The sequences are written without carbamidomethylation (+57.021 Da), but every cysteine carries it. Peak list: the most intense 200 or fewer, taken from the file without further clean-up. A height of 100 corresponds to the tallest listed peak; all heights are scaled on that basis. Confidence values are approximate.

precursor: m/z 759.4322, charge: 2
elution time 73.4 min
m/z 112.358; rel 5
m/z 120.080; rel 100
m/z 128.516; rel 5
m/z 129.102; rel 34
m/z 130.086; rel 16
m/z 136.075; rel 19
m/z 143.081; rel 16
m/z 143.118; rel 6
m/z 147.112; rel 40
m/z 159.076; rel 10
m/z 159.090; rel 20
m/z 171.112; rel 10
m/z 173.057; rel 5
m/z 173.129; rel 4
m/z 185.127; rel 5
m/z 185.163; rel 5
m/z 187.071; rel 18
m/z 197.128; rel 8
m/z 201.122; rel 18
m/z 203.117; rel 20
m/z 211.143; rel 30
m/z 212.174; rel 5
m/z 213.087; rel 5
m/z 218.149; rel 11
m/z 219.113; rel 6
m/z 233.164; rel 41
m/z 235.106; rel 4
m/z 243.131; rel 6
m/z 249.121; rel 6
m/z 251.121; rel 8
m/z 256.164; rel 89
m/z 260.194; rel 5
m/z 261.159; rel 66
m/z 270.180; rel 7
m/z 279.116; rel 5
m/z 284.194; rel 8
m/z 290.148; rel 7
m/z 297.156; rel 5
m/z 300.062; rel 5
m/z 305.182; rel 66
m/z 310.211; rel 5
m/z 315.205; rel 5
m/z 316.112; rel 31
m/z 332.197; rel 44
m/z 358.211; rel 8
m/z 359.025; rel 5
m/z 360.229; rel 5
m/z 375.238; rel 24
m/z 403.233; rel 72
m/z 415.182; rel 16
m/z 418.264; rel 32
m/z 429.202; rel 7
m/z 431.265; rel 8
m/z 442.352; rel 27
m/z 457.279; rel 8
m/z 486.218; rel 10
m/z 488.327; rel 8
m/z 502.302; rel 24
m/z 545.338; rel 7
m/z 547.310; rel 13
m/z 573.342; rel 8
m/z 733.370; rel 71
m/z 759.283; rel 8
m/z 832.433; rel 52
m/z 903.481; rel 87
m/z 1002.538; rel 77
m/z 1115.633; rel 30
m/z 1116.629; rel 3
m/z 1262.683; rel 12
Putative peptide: AAIFLVAVGEEISAK
How sure: very strong, 99%
Other contenders: n/a
Modified residues: none; Molecular formula: C70H116N16O21; Calculated mass: 1516.8501 Da; Error: -0.2 ppm; Protein match: Flagellar motor switch protein FliG (HMPREF9195_02249, A0AA87TE21); Residues: 30-44
Peak assignments: 147.112 -> y1, 218.149 -> y2, 305.182 -> y3, 418.264 -> y4, 547.310 -> y5, 733.370 -> y7, 832.433 -> y8, 903.481 -> y9, 1002.538 -> y10, 1115.633 -> y11, 1262.683 -> y12, 143.081 -> b2, 256.164 -> b3, 403.233 -> b4, 129.102 -> y1-H2O, 130.086 -> y1-NH3, 201.122 -> y2-NH3, 375.238 -> a4, 143.118 -> internal VA-CO, 159.076 -> internal SA, 171.112 -> internal VA, 185.127 -> internal AI, 187.071 -> internal GE, 233.164 -> internal IF-CO, 243.131 -> internal EI, 261.159 -> internal IF, 270.180 -> internal VAV, 284.194 -> internal LVA, 316.112 -> internal GEE, 332.197 -> internal AIF, 360.229 -> internal FLV, 415.182 -> internal VGEE, 431.265 -> internal FLVA, 120.080 -> Imm-F, 1116.629 -> y11 13C

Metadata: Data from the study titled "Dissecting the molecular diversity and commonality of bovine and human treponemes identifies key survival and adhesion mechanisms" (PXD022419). Recorded for this sample: material: cell pellet. Proteins were subjected to digestion with trypsin. The experiment used Q Exactive as its mass spectrometer.